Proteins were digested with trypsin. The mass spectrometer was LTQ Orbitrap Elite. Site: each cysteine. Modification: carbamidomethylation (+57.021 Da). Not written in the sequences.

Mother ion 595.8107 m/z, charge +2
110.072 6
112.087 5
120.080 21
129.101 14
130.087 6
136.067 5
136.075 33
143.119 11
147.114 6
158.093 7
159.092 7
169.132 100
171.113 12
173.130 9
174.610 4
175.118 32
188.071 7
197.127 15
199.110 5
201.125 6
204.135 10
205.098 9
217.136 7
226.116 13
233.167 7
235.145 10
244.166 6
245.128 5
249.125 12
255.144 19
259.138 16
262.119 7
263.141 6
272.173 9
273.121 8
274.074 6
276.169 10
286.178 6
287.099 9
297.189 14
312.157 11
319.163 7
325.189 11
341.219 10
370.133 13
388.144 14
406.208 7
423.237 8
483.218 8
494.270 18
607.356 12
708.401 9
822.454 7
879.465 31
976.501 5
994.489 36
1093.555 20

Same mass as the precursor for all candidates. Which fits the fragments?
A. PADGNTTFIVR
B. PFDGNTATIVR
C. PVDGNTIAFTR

C: PVDGNTIAFTR.

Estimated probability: 99%
What each peak is:
a2+ 169.13
y9+ 994.49
y1+ 175.12
y8+ 879.47
immonium F 120.08
y10+ 1093.56
y4+ 494.27
y2-NH3+ 259.14
b2+ 197.13
int. DGNT 388.14
y5+ 607.36
int. FT 249.13
b3+ 312.16
y2+ 276.17
y6+ 708.40
int. DGN 287.10
b5+ 483.22
y3+ 423.24
int. GNT 273.12
y3-NH3+ 406.21
y7+ 822.45
y1-NH3+ 158.09
immonium R-NH3 112.09